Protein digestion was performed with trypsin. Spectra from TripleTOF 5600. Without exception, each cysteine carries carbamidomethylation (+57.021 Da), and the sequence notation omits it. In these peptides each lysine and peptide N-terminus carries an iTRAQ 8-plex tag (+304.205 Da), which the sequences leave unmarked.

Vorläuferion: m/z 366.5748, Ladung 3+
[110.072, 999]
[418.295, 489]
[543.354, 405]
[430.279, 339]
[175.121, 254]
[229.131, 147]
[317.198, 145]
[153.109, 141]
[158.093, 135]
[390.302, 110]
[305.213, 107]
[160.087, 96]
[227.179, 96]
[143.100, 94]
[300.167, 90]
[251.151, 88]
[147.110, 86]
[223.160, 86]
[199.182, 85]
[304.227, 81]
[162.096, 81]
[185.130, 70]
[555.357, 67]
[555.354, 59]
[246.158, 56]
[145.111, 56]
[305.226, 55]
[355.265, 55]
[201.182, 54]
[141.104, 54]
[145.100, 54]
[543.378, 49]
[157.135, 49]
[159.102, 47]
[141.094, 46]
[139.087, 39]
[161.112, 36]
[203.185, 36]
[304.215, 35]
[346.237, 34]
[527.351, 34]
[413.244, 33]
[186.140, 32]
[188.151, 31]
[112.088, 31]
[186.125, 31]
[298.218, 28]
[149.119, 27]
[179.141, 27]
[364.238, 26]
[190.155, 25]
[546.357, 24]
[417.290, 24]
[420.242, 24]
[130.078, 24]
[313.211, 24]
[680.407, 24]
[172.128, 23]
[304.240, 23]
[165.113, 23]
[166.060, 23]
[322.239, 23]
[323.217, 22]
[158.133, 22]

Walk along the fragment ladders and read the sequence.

Precursor neutral mass is 1096.703 Da (m/z 366.5748, charge state 3+).

The y series is read from the C-terminus and starts from water plus a proton (19.018):
y1 175.121: +156.103 = R
y2 246.158: +71.037 = A
y3 317.198: +71.040 = A
y4 430.279: +113.081 = L/I
y5 543.354: +113.075 = L/I
y6 680.407: +137.053 = H
Last y ion to MH+: 417.30 = L/I with the terminal +304.21

Reading from the N-terminal end, the b series starts at a proton (1.007):
b1 418.295: +417.288 = L/I with the terminal +304.21
b2 555.357: +137.062 = H

The peptide that matches is IHLLAAR, with a calculated mass of 1096.702 Da. The ladders do not distinguish L from I.

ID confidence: 99%
Fragment annotation:
110.072: imm(H)
112.088: imm(R-NH3)
157.135: internal LA-CO
158.093: y1-NH3
159.102: y3^2
175.121: y1
185.130: internal LA
229.131: y2-NH3
246.158: y2
251.151: internal HL
300.167: y3-NH3
305.213: tag ion
317.198: y3
364.238: internal HLL
390.302: a1
413.244: y4-NH3
418.295: b1
430.279: y4
527.351: a2
543.354: y5
555.357: b2
680.407: y6